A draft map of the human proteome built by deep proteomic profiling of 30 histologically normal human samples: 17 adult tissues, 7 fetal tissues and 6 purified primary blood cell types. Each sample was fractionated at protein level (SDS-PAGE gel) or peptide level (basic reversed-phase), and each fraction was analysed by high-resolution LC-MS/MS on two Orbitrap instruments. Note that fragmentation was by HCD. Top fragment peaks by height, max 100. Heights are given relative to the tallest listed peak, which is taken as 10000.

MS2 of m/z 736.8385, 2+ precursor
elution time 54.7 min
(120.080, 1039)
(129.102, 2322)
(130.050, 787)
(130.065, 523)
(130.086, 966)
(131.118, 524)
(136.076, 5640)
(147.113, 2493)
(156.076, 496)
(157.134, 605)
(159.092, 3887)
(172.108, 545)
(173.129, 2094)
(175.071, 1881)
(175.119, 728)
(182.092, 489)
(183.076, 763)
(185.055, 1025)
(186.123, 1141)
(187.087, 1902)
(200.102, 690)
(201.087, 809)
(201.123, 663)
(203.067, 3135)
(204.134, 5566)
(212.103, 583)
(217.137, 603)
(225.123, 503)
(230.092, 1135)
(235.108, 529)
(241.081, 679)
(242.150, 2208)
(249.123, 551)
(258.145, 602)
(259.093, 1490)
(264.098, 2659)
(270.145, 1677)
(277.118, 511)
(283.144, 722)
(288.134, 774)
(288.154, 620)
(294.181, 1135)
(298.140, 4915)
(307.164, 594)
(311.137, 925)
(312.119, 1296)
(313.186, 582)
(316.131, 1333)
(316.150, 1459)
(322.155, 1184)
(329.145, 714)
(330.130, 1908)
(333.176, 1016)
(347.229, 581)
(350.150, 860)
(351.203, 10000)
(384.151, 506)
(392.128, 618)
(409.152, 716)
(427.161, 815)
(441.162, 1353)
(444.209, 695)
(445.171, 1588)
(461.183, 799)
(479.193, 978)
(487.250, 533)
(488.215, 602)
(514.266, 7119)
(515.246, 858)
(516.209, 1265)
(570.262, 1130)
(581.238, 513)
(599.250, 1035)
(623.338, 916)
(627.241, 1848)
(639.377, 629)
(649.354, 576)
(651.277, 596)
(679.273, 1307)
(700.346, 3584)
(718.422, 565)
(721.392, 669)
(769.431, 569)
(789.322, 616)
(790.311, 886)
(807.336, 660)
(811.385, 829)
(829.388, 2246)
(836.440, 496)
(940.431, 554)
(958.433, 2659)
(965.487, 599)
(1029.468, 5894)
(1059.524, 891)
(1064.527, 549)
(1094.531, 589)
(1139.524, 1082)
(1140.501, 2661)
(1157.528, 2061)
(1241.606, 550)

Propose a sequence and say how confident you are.
DSIQAEEWYFGK (prob. 99%)

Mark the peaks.
120.080 → immonium F
129.102 → y1-18
130.086 → y1-17
136.076 → immonium Y
147.113 → y1
159.092 → immonium W
172.108 → internal QA-28
173.129 → internal SI-28
175.071 → a2
183.076 → internal AE-18
185.055 → b2-18
186.123 → y2-18
200.102 → internal QA
201.087 → internal AE
201.123 → internal SI
203.067 → b2
204.134 → y2
241.081 → internal EE-18
242.150 → internal IQ
259.093 → internal EE
283.144 → internal YF-28
288.134 → internal EW-28
288.154 → a3
298.140 → b3-18
311.137 → internal YF
312.119 → internal AEE-18
313.186 → internal IQA
316.131 → internal EW
316.150 → b3
322.155 → internal WY-28
329.145 → internal QAE
330.130 → internal AEE
350.150 → internal WY
351.203 → y3
427.161 → internal EEW-18
444.209 → b4
445.171 → internal EEW
461.183 → internal EWY-18
479.193 → internal EWY
487.250 → a5
514.266 → y4
515.246 → b5
516.209 → internal AEEW
570.262 → y9-18^2
700.346 → y5
811.385 → y6-18
829.388 → y6
958.433 → y7
1029.468 → y8
1139.524 → y9-18
1140.501 → y9-17
1157.528 → y9

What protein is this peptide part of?
Tyrosine-protein kinase Yes (YES1, P07947), residues 151 to 162; the same sequence is also encoded elsewhere (other genes: 3).